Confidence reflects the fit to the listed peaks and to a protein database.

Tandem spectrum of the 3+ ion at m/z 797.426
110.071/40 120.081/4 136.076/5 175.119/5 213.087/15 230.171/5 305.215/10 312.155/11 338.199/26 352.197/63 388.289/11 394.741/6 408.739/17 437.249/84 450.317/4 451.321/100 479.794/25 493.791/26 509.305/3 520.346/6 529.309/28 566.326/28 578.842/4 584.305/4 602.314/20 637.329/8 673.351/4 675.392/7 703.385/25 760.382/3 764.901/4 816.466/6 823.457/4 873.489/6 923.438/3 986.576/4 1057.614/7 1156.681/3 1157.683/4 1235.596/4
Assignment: [TMTpro]-GFGHIGIAVPDVYSAC[Trioxidation]K[TMTpro] [good, 90%]
Calculated monoisotopic mass: 2389.2597 Da; Matched intensity: 83%; Organism: Homo sapiens; Neutral mass: 2389.256 Da
Explained peaks: 451.321 [y(1)] | 602.314 [y(2)] | 673.351 [y(3)] | 760.382 [y(4)] | 923.438 [y(5)] | 509.305 [b(2)] | 566.326 [b(3)] | 703.385 [b(4)] | 352.197 [b(4)^2] | 816.466 [b(5)] | 408.739 [b(5)^2] | 873.489 [b(6)] | 437.249 [b(6)^2] | 986.576 [b(7)] | 493.791 [b(7)^2] | 1057.614 [b(8)] | 529.309 [b(8)^2] | 1156.681 [b(9)] | 578.842 [b(9)^2] | 584.305 [y(2)-H2O] | 675.392 [a(4)] | 213.087 [internal PD] | 312.155 [internal VPD] | 110.071 [immonium H] | 120.081 [immonium F] | 136.076 [immonium Y] | 305.215 [tag ion] | 1157.683 [b(9) M+1]

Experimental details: This one is from Homo sapiens. Experimental condition: material: cells. Protease used: trypsin. Fragmentation technique: HCD.